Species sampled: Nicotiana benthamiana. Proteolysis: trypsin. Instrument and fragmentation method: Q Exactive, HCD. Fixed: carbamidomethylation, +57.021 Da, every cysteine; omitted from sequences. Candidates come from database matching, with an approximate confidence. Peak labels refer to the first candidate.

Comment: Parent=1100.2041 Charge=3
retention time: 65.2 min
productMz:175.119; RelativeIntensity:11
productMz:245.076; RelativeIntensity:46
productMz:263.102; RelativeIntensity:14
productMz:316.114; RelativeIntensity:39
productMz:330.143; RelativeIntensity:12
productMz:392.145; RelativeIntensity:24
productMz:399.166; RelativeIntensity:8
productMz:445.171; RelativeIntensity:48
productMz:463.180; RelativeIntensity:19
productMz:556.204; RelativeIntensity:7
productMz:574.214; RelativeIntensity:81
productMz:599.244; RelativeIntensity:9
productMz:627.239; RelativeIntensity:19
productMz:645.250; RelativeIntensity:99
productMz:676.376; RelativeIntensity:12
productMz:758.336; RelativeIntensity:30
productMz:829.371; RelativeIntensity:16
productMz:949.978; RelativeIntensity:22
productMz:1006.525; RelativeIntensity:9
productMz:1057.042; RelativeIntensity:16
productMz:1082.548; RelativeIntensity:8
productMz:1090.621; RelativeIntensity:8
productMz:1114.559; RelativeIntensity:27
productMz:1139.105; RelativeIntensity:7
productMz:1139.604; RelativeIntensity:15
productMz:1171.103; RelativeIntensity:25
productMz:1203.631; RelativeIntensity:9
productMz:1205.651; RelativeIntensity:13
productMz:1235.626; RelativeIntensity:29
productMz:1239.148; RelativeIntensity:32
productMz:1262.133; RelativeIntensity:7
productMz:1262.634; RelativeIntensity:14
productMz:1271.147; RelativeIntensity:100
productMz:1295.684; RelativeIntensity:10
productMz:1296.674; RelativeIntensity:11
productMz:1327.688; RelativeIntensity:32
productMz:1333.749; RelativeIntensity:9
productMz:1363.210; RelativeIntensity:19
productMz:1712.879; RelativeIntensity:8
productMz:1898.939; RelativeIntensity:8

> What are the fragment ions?
175.119 (y(1)+), 245.076 (int DE), 263.102 (int FD), 316.114 (int DEA), 330.143 (b(3)+), 392.145 (int FDE), 445.171 (b(4)+), 463.180 (int AFDE), 556.204 (b(5)-H2O+), 574.214 (b(5)+), 627.239 (b(6)-H2O+), 645.250 (b(6)+), 676.376 (y(5)+), 758.336 (b(7)+), 829.371 (b(8)+), 949.978 (y(16)++), 1006.525 (y(17)++), 1057.042 (y(18)++), 1090.621 (y(9)+), 1114.559 (y(19)++), 1139.105 (y(20)-CH4SO++), 1139.604 (y(20)-CH4SO++ 13C), 1171.103 (y(20)++), 1205.651 (y(10)+), 1235.626 (y(21)++), 1239.148 (y(22)-CH4SO++), 1262.133 (y(22)-H2O++), 1262.634 (y(22)-NH3++), 1271.147 (y(22)++), 1295.684 (y(23)-CH4SO++), 1327.688 (y(23)++), 1333.749 (y(11)+), 1363.210 (y(24)++), 1712.879 (y(14)+), 1898.939 (y(16)+)

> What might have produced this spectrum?
(-17.03)-QAFDEAIAELDTLGEESYKDSTLIM(+15.99)QLLR [very high]

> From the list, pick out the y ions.
y1, y5, y9, y10, y11, y14, y16, y17, y18, y19, y20, y21, y22, y23 and y24.

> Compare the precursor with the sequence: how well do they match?
Against the calculated m/z of 1100.2060, the error is -1.8 ppm.

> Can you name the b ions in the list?
b3, b4, b5, b6, b7 and b8.

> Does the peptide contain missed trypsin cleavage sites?
Count: 1. Location: after K19.